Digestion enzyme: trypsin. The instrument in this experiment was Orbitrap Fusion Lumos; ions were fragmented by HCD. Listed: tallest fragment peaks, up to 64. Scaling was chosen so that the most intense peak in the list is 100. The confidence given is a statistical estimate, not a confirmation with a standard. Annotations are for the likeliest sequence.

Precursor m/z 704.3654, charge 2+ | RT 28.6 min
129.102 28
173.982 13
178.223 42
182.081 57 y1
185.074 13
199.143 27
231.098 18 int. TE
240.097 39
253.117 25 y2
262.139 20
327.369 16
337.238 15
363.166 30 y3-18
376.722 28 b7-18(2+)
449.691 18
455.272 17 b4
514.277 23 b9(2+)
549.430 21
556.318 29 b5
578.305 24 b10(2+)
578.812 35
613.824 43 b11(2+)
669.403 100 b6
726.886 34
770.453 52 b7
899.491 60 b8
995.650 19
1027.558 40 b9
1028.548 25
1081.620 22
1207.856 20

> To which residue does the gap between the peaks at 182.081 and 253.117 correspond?
That is a gap of 71.036, so it matches alanine (A) (residue mass 71.037).

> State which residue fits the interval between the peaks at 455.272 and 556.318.
A gap of 101.046 fits threonine (T), residue mass 101.048.

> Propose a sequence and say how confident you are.
RGQLTITEQQAY
Probability correct: 0.99
Alternative assignments: none

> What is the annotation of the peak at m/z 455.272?
The m/z 455.272 peak is b4, meaning the first 4 residues (RGQL), charge 1+.

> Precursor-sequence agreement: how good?
theoretical_mz=704.3650; error=+0.6 ppm.

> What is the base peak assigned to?
At m/z 669.403: b6, corresponding to the first 6 residues (RGQLTI), charge 1+.